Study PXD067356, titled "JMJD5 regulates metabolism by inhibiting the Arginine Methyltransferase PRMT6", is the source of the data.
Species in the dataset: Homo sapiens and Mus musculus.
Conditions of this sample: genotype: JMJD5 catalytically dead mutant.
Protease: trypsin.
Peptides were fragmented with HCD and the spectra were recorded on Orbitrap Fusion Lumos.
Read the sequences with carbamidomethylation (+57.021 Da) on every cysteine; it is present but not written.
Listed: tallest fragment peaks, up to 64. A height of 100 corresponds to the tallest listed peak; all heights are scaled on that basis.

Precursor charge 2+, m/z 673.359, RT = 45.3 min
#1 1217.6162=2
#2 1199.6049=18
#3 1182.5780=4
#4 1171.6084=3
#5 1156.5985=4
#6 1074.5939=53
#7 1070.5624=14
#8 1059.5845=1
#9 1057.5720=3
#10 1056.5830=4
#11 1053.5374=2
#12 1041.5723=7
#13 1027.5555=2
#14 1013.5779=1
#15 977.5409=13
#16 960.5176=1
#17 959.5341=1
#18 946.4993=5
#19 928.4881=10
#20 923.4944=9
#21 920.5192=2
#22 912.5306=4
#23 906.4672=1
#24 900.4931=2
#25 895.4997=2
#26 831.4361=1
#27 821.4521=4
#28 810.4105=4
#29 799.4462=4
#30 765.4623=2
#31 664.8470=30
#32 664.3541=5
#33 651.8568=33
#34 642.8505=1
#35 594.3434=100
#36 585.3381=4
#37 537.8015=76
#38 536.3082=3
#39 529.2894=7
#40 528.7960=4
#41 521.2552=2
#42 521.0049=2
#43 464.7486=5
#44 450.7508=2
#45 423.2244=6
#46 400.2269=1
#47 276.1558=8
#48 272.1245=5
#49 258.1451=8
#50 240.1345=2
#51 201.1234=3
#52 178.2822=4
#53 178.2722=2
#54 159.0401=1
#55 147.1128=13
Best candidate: [Carbamyl]-DLPGVRELFEK, 90%
Formula: C60H96N16O19
Bonds covered: 9 of 10
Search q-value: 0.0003
Measured neutral mass: 1344.703 Da
Annotation:
mz,ion
594.3434,y10++
537.8015,y9++
1074.5939,y9+
664.8470,p-NH3++
1199.6049,b10+
1070.5624,b9+
977.5409,y8+
147.1128,y1+
923.4944,b8+
258.1451,y2-H2O+
276.1558,y2+
529.2894,y9-NH3++
423.2244,y3+
272.1245,b2+
664.3541,p-H2O++
528.7960,y9-H2O++
810.4105,b7+
1056.5830,y9-H2O+
585.3381,y10-H2O++
821.4521,y6+
1182.5780,b10-NH3+
1057.5720,y9-NH3+
536.3082,y4+
1171.6084,a10+
1053.5374,b9-NH3+
895.4997,a8+
920.5192,y7+
159.0401,b1+
906.4672,b8-NH3+
959.5341,y8-H2O+
960.5176,y8-NH3+